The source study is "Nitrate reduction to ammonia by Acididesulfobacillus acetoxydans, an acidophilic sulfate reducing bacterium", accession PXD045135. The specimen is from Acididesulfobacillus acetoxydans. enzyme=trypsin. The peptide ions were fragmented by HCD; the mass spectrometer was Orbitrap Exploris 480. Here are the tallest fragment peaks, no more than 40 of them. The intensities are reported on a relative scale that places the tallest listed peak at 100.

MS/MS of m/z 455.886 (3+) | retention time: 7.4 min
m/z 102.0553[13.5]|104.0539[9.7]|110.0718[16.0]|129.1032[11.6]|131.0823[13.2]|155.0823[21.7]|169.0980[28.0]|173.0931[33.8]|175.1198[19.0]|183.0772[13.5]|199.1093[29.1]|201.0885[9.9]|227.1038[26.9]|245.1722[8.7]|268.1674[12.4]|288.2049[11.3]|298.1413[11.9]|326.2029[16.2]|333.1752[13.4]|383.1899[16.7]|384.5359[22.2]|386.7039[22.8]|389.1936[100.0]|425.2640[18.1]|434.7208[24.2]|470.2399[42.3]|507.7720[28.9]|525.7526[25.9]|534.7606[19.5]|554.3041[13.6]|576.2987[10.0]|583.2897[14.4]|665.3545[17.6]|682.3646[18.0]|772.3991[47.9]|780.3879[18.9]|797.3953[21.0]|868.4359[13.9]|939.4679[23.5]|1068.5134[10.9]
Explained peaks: 389.1936 is y10+++ | 470.2399 is y8++ | 173.0931 is a2 | 199.1093 is int. PE-CO | 169.0980 is int. AP | 227.1038 is int. PE | 525.7526 is y9-H2O++ | 434.7208 is y7++ | 939.4679 is y8 | 797.3953 is y6 | 534.7606 is y9++ | 175.1198 is y1 | 425.2640 is y3 | 682.3646 is y5 | 110.0718 is imm H | 583.2897 is y10++ | 868.4359 is y7 | 554.3041 is y4 | 102.0553 is a1 | 183.0772 is b2-H2O | 333.1752 is y5-NH3++ | 298.1413 is b3 | 288.2049 is y2 | 1068.5134 is y9 | 201.0885 is b2
Matches:
  EAPEAADQEHLR (99%)
Mods: none; Chemical formula: C56H88N18O22; Calculated monoisotopic mass: 1364.6321 Da; Explained intensity: 67%; Bonds covered: 10 of 11; Source protein: Anti-sigma-28 factor, FlgM (DEACI_2047, A0A8S0X1K0); Precursor neutral mass: 1364.636 Da; Order not fixed by the main ion series: E1-A2